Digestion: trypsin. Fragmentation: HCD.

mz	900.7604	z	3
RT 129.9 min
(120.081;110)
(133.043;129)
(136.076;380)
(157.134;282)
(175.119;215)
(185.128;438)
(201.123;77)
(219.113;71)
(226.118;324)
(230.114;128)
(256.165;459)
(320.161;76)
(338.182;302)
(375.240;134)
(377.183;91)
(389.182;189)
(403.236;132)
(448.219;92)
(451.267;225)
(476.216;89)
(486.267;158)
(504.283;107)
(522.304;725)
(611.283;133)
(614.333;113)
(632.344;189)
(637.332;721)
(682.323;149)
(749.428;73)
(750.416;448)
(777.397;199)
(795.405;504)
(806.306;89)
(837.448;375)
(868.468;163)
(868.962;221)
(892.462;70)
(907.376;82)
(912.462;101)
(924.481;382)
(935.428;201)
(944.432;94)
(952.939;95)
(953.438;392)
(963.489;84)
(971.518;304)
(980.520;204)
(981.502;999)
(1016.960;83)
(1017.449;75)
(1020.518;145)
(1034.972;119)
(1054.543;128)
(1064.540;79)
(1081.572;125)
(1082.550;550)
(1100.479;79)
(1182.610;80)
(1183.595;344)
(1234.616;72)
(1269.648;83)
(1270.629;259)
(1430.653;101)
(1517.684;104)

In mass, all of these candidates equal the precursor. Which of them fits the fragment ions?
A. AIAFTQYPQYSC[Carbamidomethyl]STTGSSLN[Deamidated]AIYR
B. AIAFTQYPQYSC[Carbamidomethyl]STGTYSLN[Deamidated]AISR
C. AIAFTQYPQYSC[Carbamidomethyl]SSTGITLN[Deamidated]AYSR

A
Matched b and y ions stand at 22 for A, 18 for B and 16 for C.

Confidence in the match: secure
Fragment annotation: y9 (981.50) | y4 (522.30) | y5 (637.33) | y10 (1082.55) | b7 (795.41) | b3 (256.17) | y6 (750.42) | b2 (185.13) | y17²⁺ (953.44) | y8 (924.48) | immonium Y (136.08) | y7 (837.45) | internal-PQ (226.12) | y2 (338.18) | a2 (157.13) | y3 (451.27) | y1 (175.12) | b7-H2O (777.40) | b6 (632.34) | internal-QYP (389.18) | b5-H2O (486.27) | b9 (1020.52) | a4 (375.24) | b4 (403.24) | immonium C(cam) (133.04) | internal-TQ (230.11) | y18²⁺ (1034.97) | b6-H2O (614.33) | immonium F (120.08) | b5 (504.28) | b13 (1517.68) | b12 (1430.65) | y17-H2O²⁺ (944.43) | internal-AFTQ (448.22) | internal-FTQ (377.18) | internal-PQYS (476.22) | y9-H2O (963.49) | y10-H2O (1064.54) | internal-SL (201.12) | internal-AFT (320.16) | internal-AF (219.11) | b8 (892.46)